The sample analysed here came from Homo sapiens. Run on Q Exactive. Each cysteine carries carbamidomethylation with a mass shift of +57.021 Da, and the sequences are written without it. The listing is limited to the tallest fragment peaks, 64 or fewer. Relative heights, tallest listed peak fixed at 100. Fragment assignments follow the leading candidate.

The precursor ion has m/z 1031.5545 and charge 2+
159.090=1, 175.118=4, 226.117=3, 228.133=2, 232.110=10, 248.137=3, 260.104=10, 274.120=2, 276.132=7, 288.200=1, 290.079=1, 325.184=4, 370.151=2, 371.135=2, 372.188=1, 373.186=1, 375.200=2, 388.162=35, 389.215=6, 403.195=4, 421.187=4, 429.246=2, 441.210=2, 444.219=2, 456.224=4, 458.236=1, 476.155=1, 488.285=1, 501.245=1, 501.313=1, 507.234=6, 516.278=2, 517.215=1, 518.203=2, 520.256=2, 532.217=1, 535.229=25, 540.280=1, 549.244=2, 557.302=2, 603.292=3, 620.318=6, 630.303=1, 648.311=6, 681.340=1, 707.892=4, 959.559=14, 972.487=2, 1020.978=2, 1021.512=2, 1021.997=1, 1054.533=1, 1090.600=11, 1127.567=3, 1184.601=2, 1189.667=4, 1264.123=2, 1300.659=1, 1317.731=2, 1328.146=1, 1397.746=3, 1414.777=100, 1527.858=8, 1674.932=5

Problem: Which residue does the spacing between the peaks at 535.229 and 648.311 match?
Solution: Between the peaks lies a gap of 113.082, matching leucine or isoleucine (L/I), for which the residue mass is 113.084.

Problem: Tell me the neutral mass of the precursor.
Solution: Applying (m/z − 1.00728) × 2 yields 2061.094 Da.

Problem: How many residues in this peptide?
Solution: 17 residues in total.

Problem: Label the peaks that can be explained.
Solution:
y1 175.118
internal PQ 226.117
internal VQ 228.133
a2 232.110
internal QF-CO 248.137
b2 260.104
internal QF 276.132
y2 288.200
internal PQV 325.184
b3-H2O 370.151
b3-NH3 371.135
internal VQF 375.200
b3 388.162
internal QFL 389.215
internal PQVM 456.224
internal VQFL 488.285
y4 501.313
a4 507.234
b4-H2O 517.215
b4-NH3 518.203
b4 535.229
a5 620.318
b5-H2O 630.303
b5 648.311
y12++ 707.892
y8 959.559
b8 972.487
y9 1090.600
y10 1189.667
y11 1317.731
y12-NH3 1397.746
y12 1414.777
y13 1527.858
y14 1674.932

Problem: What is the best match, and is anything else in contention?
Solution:
1) CVQFLPQVMPTFLNVIR (confidence 99%)

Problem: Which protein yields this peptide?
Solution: Serine/threonine-protein kinase mTOR (MTOR, P42345), residues 986 to 1002.

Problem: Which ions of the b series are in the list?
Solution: b2, b3, b4, b5 and b8.